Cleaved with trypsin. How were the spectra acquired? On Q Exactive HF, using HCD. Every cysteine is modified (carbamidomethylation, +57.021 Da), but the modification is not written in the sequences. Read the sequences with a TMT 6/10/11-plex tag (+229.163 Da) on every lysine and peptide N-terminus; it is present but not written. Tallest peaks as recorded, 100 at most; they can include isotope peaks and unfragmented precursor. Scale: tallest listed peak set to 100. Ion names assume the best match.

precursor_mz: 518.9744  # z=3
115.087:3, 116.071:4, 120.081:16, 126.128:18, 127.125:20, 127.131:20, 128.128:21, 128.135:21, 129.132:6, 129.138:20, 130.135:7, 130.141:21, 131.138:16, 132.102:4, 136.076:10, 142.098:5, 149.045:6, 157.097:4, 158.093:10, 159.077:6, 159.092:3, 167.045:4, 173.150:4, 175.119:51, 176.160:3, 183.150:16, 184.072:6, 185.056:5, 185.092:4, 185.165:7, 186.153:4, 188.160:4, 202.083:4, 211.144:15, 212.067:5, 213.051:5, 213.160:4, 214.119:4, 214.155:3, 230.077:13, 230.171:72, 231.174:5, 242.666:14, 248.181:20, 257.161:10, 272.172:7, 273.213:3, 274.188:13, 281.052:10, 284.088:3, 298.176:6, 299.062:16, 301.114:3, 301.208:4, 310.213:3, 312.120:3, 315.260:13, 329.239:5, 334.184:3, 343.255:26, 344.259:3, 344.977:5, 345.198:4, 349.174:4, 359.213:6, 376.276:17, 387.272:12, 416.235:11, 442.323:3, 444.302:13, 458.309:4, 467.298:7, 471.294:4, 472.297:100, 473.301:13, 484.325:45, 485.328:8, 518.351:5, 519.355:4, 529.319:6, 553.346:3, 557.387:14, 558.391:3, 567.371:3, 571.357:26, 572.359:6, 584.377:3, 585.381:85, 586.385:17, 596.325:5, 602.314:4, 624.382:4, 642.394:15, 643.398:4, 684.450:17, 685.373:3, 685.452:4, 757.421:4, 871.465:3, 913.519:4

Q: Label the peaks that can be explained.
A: 175.119 = y(1) +R, 274.188 = y(2) +V, 387.272 = y(3) +L, 484.325 = y(4) +P, 242.666 = y(4)++, 571.357 = y(5) +S, 642.394 = y(6) +A, 757.421 = y(7) +D, 871.465 = y(8) +N, 343.255 = b(1) +I, 472.297 = b(2) +E, 585.381 = b(3) +L, 684.450 = b(4) +V, 913.519 = b(6) +ND, 158.093 = y(1)-NH3, 257.161 = y(2)-NH3, 467.298 = y(4)-NH3, 553.346 = y(5)-H2O, 624.382 = y(6)-H2O, 567.371 = b(3)-H2O, 315.260 = a(1), 444.302 = a(2), 557.387 = a(3), 157.097 = internal SP-CO, 159.077 = internal AS, 183.150 = internal PL-CO, 185.092 = internal SP, 185.165 = internal LV-CO, 202.083 = internal ND-CO, 211.144 = internal PL, 213.160 = internal LV, 214.119 = internal VN, 230.077 = internal ND, 298.176 = internal SPL, 301.114 = internal NDA, 310.213 = internal PLV, 230.171 = tag ion, 126.128 = tag reporter, 127.125 = tag reporter, 127.131 = tag reporter, 128.128 = tag reporter, 128.135 = tag reporter, 129.132 = tag reporter, 129.138 = tag reporter, 130.135 = tag reporter, 130.141 = tag reporter, 131.138 = tag reporter, 231.174 = tag ion M+1, 344.259 = b(1) M+1, 473.301 = b(2) M+1, 485.328 = y(4) M+1, 558.391 = a(3) M+1, 572.359 = y(5) M+1, 586.385 = b(3) M+1, 643.398 = y(6) M+1, 685.452 = b(4) M+1

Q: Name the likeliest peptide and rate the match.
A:
#1 IELVNDASPLVR	0.99

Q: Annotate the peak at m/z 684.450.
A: The signal at m/z 684.450 corresponds to b(4), namely the first 4 residues (IELV), charge 1+.

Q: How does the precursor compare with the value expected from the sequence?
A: The deviation from the calculated m/z of 518.9733 is +2.2 ppm.

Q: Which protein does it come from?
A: Glutamyl-tRNA synthetase (EMIHUDRAFT_416006, R1C575), residues 433 to 444 (not unique: other genes encoding it, 1).